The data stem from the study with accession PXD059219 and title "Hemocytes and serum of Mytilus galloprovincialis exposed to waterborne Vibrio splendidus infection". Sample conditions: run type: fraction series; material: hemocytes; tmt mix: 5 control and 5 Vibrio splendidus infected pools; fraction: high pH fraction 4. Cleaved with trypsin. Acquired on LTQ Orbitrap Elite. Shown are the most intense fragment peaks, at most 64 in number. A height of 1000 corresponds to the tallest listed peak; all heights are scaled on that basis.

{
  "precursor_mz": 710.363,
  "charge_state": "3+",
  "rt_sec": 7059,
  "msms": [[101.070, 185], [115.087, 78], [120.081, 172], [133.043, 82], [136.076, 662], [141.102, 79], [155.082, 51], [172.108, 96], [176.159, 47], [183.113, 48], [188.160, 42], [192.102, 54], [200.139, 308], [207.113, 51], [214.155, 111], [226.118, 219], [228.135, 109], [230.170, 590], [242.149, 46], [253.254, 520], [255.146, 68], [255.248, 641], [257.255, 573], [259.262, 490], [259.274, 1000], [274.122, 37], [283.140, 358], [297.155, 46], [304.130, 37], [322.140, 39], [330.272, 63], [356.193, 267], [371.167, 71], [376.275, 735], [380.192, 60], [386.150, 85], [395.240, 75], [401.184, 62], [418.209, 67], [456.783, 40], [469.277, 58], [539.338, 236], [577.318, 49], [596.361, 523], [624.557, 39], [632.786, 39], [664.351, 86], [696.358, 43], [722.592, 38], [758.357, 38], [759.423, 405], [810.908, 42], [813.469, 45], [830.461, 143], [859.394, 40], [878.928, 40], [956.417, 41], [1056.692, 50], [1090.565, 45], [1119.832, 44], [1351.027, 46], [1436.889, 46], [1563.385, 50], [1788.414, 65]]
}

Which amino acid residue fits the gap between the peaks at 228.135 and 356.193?
The spacing of 128.058 matches glutamine (Q), whose residue mass is 128.059.

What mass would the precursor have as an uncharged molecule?
2128.067 Da. Working: subtract the proton mass 1.00728 from the m/z, then multiply by 3.

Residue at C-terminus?
Lysine, written K.

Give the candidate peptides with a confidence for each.
* NLQLC[+57.0215]PQPGQYAYGYK[+229.1629] 0.99

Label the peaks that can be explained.
  101.070 imm. Q
  133.043 imm. C(cam)
  136.076 imm. Y
  200.139 a2
  228.135 b2
  230.170 tag ion
  283.140 int QPG
  356.193 b3
  376.275 y1
  380.192 int PQPG
  386.150 int C[+57.0215]PQ
  469.277 b4
  539.338 y2
  596.361 y3
  759.423 y4
  830.461 y5
  878.928 y13-NH3++

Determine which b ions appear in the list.
b2, b3 and b4.

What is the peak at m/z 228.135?
m/z 228.135: b2, the first 2 residues (NL), charge 1+.